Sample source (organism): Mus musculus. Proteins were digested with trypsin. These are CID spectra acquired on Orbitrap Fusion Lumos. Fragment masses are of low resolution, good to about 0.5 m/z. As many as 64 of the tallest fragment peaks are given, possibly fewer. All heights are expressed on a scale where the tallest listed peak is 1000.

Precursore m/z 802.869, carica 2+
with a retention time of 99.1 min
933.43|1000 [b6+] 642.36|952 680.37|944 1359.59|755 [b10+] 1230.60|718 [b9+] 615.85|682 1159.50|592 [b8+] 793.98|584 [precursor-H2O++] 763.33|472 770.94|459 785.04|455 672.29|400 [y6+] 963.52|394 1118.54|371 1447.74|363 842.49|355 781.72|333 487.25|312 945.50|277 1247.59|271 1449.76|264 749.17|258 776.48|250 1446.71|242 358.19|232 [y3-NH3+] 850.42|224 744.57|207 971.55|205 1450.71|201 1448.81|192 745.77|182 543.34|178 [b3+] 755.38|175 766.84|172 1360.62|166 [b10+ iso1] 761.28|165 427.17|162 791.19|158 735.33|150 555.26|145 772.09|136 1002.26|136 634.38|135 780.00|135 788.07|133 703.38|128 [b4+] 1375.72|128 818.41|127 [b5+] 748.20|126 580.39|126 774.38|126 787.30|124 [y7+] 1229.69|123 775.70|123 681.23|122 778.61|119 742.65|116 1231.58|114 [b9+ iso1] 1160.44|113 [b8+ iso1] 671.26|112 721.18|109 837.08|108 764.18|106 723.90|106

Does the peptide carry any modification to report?
Yes, report a TMT 6/10/11-plex tag on the N-terminus and carbamidomethylation on C4.

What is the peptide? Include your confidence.
1) (tmt)-ELAC(cam)DDPEAEQV - 99%

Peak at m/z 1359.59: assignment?
The peak at m/z 1359.59 is assigned to b10+, which represents the first 10 residues (ELACDDPEAE), charge 1+.